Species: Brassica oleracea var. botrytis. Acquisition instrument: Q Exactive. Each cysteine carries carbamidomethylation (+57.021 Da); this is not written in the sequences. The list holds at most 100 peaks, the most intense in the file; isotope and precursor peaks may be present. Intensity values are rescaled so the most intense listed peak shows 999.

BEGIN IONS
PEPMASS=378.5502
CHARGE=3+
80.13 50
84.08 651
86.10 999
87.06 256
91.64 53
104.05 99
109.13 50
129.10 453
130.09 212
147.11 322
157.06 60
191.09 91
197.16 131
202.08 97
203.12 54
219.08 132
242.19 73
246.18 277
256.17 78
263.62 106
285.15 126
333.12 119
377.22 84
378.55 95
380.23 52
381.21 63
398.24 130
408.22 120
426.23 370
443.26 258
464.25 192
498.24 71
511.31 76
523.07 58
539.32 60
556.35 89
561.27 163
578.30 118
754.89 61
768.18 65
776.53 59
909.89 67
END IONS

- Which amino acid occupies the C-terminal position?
  It is lysine (K).

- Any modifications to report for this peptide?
  Modified: yes (oxidation on M8).

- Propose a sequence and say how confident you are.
  KISNINAM[Oxidation]VK
Probability: 0.99

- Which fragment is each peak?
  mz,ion
84.08,imm(K-17)
86.10,imm(L/I)
87.06,imm(N)
104.05,imm(M)
129.10,y1-18
130.09,y1-17
147.11,y1
191.09,int(AM[Oxidation]-28)
202.08,int(SN)
219.08,int(AM[Oxidation])
242.19,b2
246.18,y2
333.12,int(NAM[Oxidation])
378.55,p(3+)
426.23,b4-17
443.26,b4
464.25,y4
539.32,b5-17
556.35,b5
561.27,y5-17
578.30,y5